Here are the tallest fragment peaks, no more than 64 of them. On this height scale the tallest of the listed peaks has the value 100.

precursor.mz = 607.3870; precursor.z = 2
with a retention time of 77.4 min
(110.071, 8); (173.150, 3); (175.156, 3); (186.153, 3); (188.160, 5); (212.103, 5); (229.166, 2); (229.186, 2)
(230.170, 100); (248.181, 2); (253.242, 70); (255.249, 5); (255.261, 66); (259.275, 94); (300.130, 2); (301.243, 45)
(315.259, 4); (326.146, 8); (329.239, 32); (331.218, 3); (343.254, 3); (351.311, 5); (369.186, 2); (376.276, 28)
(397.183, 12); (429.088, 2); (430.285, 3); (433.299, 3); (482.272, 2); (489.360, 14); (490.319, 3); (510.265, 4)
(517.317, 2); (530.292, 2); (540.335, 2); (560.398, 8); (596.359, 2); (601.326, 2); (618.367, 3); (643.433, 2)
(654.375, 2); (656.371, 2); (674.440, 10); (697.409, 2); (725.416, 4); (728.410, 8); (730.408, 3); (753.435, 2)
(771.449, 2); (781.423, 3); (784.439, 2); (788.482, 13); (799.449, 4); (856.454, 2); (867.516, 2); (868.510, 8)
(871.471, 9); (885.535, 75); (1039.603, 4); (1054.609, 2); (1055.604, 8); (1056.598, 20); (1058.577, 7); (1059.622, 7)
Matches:
  (+229.16)-VPNNAIK(+229.16) (secure, 99%)
Monoisotopic mass: 1212.7596 Da; Mass error: -0.1 ppm; Matched intensity: 48%; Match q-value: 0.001; Species: Mytilus galloprovincialis; Observed mass: 1212.759 Da; Order not fixed by the main ion series: none
Explained peaks:
230.170 intact tag
300.130 int(NNA)
301.243 a1
326.146 int(PNN)
329.239 b1
376.276 y1
397.183 int(PNNA)
489.360 y2
510.265 int(PNNAI)
540.335 b3
560.398 y3
654.375 b4
674.440 y4
725.416 b5
788.482 y5
868.510 y6-NH3
885.535 y6
Looks chimeric with: (+229.16)-ISSTYGK(+229.16) [z=2] - b2 430.285, y2 433.299, b3 517.317, y3 596.359, b4 618.367, y4 697.409, y5 784.439, y6 871.471

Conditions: The sample is from Mytilus galloprovincialis. Cleavage enzyme: trypsin. These spectra were measured on LTQ Orbitrap Elite.